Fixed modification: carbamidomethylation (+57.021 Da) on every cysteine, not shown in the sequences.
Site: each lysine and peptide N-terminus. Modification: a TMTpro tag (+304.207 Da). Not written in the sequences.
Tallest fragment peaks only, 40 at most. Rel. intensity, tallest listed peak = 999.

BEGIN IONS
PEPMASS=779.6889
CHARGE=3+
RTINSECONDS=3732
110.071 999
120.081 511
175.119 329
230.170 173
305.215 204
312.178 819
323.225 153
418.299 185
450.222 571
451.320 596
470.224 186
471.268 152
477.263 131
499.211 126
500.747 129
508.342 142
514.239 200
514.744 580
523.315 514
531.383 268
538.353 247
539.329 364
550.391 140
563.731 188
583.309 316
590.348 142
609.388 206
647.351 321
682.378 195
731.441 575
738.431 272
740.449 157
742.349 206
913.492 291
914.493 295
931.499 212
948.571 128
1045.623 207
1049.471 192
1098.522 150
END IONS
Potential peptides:
1. S(ph)LCHDEIENLLDSDHR (0.98)
Elemental formula: C87[13C]7H151N26[15N]2O37PS
Calculated mass: 2336.0429 Da
Precursor mass error: +0.9 ppm
Matched intensity: 40%
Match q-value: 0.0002
Source protein: M-phase inducer phosphatase 2 (CDC25B, P30305)
Position in protein: 375-390
Peak identities: [(110.071, "immonium H"), (175.119, "y1"), (305.215, "intact tag"), (312.178, "y2"), (450.222, "b5-H3PO4^2+"), (499.211, "b5^2+"), (514.239, "y4"), (514.744, "b6-H3PO4^2+"), (563.731, "b6^2+"), (647.351, "b3-H3PO4"), (742.349, "y6"), (1098.522, "y9")]

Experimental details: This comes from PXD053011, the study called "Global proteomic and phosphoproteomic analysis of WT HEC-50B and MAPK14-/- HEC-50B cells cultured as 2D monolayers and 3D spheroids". Material from Homo sapiens was analysed. Sample conditions: strain: HEC-50B; material: cells; time: 12 days culture; extract: phosphopeptides (Fe-NTA enrichment); mixed conditions: wild type and MAPK14 knockout, 2D monolayer and 3D spheroid; fraction: 3. Peptides were generated by digestion with trypsin. Fragment spectra were generated by HCD and measured on Orbitrap Exploris 480.